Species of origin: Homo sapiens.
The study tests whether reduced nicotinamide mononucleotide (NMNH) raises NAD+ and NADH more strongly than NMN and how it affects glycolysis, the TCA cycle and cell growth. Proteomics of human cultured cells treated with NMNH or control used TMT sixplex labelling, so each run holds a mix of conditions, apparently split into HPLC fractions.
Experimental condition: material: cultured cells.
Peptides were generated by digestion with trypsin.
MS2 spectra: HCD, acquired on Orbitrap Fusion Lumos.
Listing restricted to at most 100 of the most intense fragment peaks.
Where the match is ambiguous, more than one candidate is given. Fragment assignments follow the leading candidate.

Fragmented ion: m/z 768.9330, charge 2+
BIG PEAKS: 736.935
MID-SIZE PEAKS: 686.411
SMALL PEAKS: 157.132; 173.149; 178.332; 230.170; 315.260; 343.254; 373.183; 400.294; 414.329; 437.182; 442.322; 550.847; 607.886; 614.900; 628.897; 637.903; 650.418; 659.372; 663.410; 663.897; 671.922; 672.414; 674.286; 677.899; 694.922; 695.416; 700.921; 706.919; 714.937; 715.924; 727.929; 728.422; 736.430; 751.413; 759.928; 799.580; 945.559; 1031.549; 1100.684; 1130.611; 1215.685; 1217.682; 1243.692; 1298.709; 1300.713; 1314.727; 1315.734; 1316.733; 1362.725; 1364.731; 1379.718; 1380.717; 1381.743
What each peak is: y3 at 437.182, b1 at 343.254, b2 at 442.322, b3 at 799.580, b5 at 1100.684, b5++ at 550.847, b6++ at 628.897, b7++ at 686.411, y3-CH4SO at 373.183, y5-CH4SO at 674.286, y6-CH4SO at 1031.549, y7-CH4SO at 1130.611, b7-NH3++ at 677.899, a1 at 315.260, a2 at 414.329, precursor-CH4SO++ at 736.935, precursor-H2O++ at 759.928, internal K(+229.16)WD at 659.372, tag ion at 230.170
Call: (+229.16)-IVK(+229.16)WDRDM(+15.99)
Confidence: confident
Mods: a TMT 6/10/11-plex tag on the N-terminus, a TMT 6/10/11-plex tag on K3 and oxidation on M8
Error: -1.4 ppm
Share of listed intensity explained: 61%
Bonds covered: 6 of 7
Source protein: Beta-2-microglobulin (B2M, P61769)
Protein positions: 112-119
Organism: Homo sapiens
Observed mass: 1535.851 Da
Order not fixed by the main ion series: W4-D5